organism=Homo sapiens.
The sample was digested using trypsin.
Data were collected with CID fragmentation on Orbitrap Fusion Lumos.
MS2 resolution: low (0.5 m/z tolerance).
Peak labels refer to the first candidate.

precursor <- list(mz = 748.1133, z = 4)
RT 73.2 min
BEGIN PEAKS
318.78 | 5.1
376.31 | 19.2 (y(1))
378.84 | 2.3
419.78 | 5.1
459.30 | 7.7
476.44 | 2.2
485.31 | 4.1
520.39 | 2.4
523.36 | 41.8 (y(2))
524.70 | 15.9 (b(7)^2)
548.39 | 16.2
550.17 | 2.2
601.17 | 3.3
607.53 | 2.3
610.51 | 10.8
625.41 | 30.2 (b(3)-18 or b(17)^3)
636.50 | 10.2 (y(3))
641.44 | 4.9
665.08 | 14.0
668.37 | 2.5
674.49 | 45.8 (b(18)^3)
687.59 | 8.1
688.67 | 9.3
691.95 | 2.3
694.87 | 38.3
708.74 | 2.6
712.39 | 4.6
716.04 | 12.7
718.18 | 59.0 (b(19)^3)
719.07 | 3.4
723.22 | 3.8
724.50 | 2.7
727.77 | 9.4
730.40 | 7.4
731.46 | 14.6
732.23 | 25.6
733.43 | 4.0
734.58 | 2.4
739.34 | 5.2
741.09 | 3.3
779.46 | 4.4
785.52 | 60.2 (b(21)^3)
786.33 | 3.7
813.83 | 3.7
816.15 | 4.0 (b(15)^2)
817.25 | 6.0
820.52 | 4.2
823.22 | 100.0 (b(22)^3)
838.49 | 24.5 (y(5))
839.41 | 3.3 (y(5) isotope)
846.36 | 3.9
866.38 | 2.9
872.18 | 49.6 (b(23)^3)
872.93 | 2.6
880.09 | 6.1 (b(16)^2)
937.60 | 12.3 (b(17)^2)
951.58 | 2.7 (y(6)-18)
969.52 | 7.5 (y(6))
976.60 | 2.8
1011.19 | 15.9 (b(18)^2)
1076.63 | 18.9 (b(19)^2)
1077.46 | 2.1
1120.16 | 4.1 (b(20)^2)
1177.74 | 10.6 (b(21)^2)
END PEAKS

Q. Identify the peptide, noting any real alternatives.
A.
1) [+229.1629]-RQENPGHPGGAGGGEQDFMSDLM[+15.9949]K[+229.1629] (prob. 0.99)

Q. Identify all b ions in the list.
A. b7, b15, b16, b17, b18, b19, b20, b21, b22 and b23.